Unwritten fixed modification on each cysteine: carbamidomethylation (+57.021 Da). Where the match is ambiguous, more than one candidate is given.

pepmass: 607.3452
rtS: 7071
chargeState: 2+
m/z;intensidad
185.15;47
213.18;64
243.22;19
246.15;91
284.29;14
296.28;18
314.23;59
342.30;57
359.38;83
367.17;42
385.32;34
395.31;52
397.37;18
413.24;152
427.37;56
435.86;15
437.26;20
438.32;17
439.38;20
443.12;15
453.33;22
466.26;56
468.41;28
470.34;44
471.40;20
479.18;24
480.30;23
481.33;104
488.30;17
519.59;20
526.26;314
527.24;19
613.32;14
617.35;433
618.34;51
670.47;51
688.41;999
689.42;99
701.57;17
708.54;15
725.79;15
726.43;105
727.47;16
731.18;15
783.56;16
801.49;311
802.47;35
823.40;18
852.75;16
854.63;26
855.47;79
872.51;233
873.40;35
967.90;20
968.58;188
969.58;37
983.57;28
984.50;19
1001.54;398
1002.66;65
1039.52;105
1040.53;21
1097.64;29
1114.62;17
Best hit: VLEALAEELAR
Est. probability: 99%
Formula: C53H92N14O18 | Theoretical neutral mass: 1212.6714 Da | Mass error: +3.7 ppm | Bond coverage: 9 of 10 | Species: Bdellovibrio bacteriovorus | Stretches of unproven order: V1-L2
Fragment matches: a2 185.15, b2 213.18, y2 246.15, a3 314.23, y3 359.38, a4 385.32, b4-H2O 395.31, b4 413.24, y4-H2O 470.34, y4 488.30, b5 526.26, b5 iso1 527.24, y5 617.35, y5 iso1 618.34, y6-H2O 670.47, y6 688.41, y6 iso1 689.42, b7 726.43, b7 iso1 727.47, y7 801.49, y7 iso1 802.47, y8-H2O 854.63, y8 872.51, y8 iso1 873.40, b9 968.58, b9 iso1 969.58, y9-H2O 983.57, y9 1001.54, y9 iso1 1002.66, b10 1039.52, b10 iso1 1040.53, y10-NH3 1097.64

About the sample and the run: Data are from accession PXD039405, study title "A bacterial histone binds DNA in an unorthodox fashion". Recorded for this sample: organism: Bdellovibrio bacteriovorus; material: cells; extract: sucrose gradient top fraction (soluble cytosolic proteins); method: LTQ Orbitrap Velos, CID, 120 min stepped gradient. The protease here was trypsin. Spectra were acquired by CID fragmentation. Fragment tolerance: 0.5 m/z.